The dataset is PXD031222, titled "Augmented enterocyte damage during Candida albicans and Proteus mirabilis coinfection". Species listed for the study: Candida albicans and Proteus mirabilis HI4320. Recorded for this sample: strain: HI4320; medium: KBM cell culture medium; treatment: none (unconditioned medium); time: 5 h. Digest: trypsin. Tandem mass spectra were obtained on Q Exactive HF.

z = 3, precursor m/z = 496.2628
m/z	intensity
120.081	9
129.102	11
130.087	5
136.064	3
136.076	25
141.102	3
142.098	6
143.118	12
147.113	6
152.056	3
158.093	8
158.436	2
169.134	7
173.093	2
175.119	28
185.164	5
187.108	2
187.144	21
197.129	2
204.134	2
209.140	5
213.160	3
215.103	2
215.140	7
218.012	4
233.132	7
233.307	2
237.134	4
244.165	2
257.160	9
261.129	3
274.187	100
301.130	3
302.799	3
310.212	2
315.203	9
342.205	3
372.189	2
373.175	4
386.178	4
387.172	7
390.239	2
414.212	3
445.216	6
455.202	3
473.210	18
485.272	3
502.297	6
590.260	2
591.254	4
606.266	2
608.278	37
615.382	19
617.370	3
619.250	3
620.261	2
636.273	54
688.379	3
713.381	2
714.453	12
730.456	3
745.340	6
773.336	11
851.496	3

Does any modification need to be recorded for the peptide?
The answer is no.

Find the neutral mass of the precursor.
M = (m/z − 1.00728) × 3 = 1485.767 Da.

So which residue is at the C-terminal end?
R = arginine.

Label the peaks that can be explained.
175.119 = y1, 274.187 = y2, 502.297 = y4, 615.382 = y5, 714.453 = y6, 386.178 = b3, 473.210 = b4, 636.273 = b5, 773.336 = b6, 387.172 = b6^2, 158.093 = y1-NH3, 257.160 = y2-NH3, 372.189 = y3-NH3, 485.272 = y4-NH3, 455.202 = b4-H2O, 619.250 = b5-NH3, 445.216 = a4, 608.278 = a5, 745.340 = a6, 185.164 = int. VI-CO, 187.108 = int. DV-CO, 209.140 = int. HV-CO, 213.160 = int. VI, 215.103 = int. DV, 237.134 = int. HV, 301.130 = int. YH, 342.205 = int. ILD, 136.076 = Imm-Y

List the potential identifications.
RDNSYHVILDVR
Confidence: confident, 99%

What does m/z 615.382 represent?
The peak at m/z 615.382 is the ion y5, which here means the last 5 residues (ILDVR), charge 1+.